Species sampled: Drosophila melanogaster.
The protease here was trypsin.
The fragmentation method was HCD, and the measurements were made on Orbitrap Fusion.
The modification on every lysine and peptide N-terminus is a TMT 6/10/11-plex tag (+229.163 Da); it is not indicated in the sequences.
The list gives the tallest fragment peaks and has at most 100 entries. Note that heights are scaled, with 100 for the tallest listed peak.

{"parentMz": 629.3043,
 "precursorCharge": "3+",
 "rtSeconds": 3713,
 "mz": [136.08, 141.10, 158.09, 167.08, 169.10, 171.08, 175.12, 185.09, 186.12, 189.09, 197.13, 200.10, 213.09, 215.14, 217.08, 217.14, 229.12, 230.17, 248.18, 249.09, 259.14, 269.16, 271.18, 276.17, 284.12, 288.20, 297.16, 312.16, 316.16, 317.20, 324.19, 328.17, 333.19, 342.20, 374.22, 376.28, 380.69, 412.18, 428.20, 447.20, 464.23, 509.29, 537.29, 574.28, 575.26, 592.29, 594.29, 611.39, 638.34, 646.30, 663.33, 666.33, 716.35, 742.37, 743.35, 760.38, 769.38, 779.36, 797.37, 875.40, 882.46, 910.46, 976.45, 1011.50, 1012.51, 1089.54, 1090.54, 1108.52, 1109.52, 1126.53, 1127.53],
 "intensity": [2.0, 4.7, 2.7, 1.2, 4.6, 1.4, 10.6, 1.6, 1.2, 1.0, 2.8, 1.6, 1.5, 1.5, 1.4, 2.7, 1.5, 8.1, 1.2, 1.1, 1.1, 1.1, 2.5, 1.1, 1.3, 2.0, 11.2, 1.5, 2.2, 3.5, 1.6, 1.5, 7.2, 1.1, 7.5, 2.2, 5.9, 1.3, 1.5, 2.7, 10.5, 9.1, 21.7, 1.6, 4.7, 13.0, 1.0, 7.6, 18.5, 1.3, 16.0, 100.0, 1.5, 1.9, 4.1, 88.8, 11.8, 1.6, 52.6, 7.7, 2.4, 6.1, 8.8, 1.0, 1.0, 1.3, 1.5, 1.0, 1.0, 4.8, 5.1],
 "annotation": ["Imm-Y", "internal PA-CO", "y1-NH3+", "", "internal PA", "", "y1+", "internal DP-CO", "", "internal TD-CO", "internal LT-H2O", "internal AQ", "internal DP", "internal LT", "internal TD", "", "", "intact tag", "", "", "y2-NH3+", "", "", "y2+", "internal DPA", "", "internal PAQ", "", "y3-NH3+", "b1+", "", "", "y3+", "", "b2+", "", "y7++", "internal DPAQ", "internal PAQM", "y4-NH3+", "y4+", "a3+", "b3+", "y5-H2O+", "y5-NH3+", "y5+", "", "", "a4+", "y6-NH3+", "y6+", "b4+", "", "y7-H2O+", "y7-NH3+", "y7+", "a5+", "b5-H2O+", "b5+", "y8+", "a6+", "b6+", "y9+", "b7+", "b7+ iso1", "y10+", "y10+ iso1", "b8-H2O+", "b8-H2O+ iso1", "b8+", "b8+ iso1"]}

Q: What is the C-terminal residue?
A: Arginine (R)

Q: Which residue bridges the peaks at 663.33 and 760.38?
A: Between the peaks lies a gap of 97.05, matching proline (P), for which the residue mass is 97.05.

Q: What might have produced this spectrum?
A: SGYEMLTDPAQMGTR
Certainty: very high, 99%
Not ruled out: nothing close

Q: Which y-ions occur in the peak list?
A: y1, y2, y3, y4, y5, y6, y7, y8, y9 and y10.

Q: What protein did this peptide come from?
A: Protein arginine methyltransferase NDUFAF7 homolog, mitochondrial (CG17726, Q9VGR2), residues 399 to 413.

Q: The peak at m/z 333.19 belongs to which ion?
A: At m/z 333.19: y3+, corresponding to the last 3 residues (GTR), charge 1+.

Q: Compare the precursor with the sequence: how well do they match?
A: Error in ppm: -0.1 (calculated m/z 629.3044).